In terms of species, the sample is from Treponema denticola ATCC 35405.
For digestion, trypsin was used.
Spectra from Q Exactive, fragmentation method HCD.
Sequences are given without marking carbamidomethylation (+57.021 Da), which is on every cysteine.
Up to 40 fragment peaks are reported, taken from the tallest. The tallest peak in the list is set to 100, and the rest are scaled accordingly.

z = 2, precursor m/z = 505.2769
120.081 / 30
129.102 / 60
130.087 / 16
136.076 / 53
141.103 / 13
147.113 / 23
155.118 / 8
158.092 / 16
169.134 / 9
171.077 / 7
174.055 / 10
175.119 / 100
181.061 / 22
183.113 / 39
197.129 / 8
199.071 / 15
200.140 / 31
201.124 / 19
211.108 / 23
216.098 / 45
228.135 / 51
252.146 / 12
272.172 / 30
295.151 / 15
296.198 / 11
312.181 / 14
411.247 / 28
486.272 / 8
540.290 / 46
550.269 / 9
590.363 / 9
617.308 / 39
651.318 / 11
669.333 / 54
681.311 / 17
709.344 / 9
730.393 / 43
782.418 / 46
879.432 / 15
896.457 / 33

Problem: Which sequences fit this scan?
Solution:
1. INLEEVHR, almost certain

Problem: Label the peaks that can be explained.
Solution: y1 175.119, y2 312.181, y3 411.247, y4 540.290, y5 669.333, y6 782.418, y7 896.457, b2 228.135, y1-NH3 158.092, y2-NH3 295.151, y5-H2O 651.318, y7-NH3 879.432, b2-NH3 211.108, a2 200.140

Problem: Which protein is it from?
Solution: Pyridoxal phosphate homeostasis protein (TDE_2315, Q73KA4), residues 36 to 43.

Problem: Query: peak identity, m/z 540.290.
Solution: m/z 540.290 is assigned as y4, that is, the last 4 residues (EVHR), charge 1+.

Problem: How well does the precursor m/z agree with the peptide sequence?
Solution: The calculated m/z equals 505.2749; accordingly, the error equals +4.0 ppm.